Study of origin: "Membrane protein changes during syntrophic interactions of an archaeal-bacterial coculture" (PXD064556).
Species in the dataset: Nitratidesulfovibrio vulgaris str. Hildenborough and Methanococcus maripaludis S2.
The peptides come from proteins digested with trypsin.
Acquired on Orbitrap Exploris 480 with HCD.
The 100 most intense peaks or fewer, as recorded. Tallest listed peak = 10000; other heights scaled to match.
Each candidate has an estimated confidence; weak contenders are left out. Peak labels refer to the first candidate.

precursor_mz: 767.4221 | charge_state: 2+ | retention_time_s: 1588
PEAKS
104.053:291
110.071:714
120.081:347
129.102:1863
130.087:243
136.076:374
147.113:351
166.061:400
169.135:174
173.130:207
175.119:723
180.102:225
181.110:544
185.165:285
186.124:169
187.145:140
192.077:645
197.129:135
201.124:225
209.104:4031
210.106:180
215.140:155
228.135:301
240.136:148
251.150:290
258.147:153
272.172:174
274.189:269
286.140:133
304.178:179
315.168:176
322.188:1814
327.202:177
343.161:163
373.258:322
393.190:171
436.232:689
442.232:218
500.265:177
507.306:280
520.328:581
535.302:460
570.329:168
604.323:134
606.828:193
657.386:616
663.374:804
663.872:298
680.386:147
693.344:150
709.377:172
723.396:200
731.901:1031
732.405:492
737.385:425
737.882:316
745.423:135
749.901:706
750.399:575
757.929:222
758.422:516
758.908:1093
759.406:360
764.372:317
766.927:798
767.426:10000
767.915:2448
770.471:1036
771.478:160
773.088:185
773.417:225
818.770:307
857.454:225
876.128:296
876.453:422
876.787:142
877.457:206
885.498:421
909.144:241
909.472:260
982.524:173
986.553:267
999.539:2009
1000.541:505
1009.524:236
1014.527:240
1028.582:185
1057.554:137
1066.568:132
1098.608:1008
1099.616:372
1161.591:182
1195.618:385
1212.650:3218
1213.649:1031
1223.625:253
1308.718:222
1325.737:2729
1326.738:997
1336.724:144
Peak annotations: 767.426 -> p²⁺, 209.104 -> b(2), 1212.650 -> y(10), 1325.737 -> y(11), 999.539 -> y(8), 322.188 -> b(3), 758.908 -> p-NH3²⁺, 770.471 -> y(6), 731.901 -> y(12)²⁺, 1213.649 -> y(10)+i, 1098.608 -> y(9), 1326.738 -> y(11)+i, 663.374 -> y(11)²⁺, 175.119 -> y(1), 110.071 -> H immonium, 436.232 -> b(4), 657.386 -> y(5), 520.328 -> y(4), 181.110 -> a(2), 758.422 -> p-H2O²⁺, 1000.541 -> y(8)+i, 732.405 -> y(12)²⁺+i, 535.302 -> b(5), 885.498 -> y(7), 1195.618 -> y(10)-NH3, 1099.616 -> y(9)+i, 759.406 -> p-NH3²⁺+i, 120.081 -> F immonium, 373.258 -> y(3), 764.372 -> b(7), 228.135 -> int(LN), 663.872 -> y(11)²⁺+i, 251.150 -> int(HL), 507.306 -> a(5), 274.189 -> y(2), 1014.527 -> b(9), 1308.718 -> y(11)-NH3, 442.232 -> int(VNDL), 723.396 -> y(12)-NH3²⁺, 606.828 -> y(10)²⁺, 1161.591 -> b(10), 210.106 -> b(2)+i, 304.178 -> b(3)-H2O, 327.202 -> int(LNV), 982.524 -> y(8)-NH3, 343.161 -> int(NDL), 771.478 -> y(6)+i
Possible peptides:
1. AHLNVNDLHFVVR | 99%
Modified residues: none; Calculated monoisotopic mass: 1532.8212 Da; Precursor error: +5.5 ppm; Share of listed intensity explained: 71%; Bonds covered: 12 of 12; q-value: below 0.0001; From protein: Conserved hypothetical archaeal protein (MMP1223, Q6LXX3); Location: 123-135